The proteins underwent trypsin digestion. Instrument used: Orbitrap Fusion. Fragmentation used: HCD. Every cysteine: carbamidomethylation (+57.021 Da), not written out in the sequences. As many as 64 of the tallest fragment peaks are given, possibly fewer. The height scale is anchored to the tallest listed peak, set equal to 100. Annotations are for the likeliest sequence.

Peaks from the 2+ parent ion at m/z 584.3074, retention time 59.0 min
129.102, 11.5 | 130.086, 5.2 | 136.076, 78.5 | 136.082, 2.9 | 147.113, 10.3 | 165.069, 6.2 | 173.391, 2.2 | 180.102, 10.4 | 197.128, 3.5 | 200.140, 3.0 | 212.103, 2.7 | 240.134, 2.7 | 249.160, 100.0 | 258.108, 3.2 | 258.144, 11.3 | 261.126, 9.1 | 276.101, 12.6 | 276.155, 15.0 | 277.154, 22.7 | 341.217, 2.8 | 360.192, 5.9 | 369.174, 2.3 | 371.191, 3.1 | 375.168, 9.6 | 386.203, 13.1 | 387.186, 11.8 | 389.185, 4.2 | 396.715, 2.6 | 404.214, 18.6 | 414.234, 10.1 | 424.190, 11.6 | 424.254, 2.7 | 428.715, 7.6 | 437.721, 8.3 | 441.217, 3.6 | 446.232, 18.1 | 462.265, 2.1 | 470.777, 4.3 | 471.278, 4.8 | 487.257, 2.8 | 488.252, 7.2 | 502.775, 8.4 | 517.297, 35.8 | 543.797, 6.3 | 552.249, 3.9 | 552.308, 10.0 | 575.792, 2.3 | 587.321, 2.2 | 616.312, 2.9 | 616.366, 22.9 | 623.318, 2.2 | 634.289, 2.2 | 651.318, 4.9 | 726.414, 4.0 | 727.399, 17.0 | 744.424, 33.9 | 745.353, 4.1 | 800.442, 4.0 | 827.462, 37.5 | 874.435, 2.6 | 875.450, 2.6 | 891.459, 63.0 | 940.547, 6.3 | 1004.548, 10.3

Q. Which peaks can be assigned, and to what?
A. 147.113 = y(1), 276.155 = y(2), 404.214 = y(3), 517.297 = y(4), 616.366 = y(5), 744.424 = y(6), 891.459 = y(7), 446.232 = y(7)^2, 1004.548 = y(8), 502.775 = y(8)^2, 277.154 = b(2), 424.190 = b(3), 552.249 = b(4), 651.318 = b(5), 129.102 = y(1)-H2O, 130.086 = y(1)-NH3, 258.144 = y(2)-H2O, 386.203 = y(3)-H2O, 387.186 = y(3)-NH3, 726.414 = y(6)-H2O, 727.399 = y(6)-NH3, 827.462 = y(7)-CH4SO, 414.234 = y(7)-CH4SO^2, 437.721 = y(7)-NH3^2, 940.547 = y(8)-CH4SO, 470.777 = y(8)-CH4SO^2, 360.192 = b(3)-CH4SO, 488.252 = b(4)-CH4SO, 587.321 = b(5)-CH4SO, 634.289 = b(5)-NH3, 249.160 = a(2), 623.318 = a(5), 552.308 = p-CH4SO^2, 575.792 = p-NH3^2, 258.108 = int QE, 261.126 = int LM(ox), 276.101 = int M(ox)Q, 341.217 = int QVL, 371.191 = int LQE, 375.168 = int M(ox)QV, 389.185 = int LM(ox)Q, 136.076 = imm(Y), 471.278 = y(8)-CH4SO^2 13C

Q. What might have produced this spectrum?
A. YLM(ox)QVLQEK, confident

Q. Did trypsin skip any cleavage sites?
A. No.

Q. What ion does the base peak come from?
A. The annotation at m/z 249.160 is a(2), which stands for the first 2 residues (YL), charge 1+, minus CO.

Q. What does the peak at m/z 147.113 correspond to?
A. The peak at m/z 147.113 comes from y(1), that is, the last residue (K), charge 1+.

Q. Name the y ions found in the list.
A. y1, y2, y3, y4, y5, y6, y7 and y8.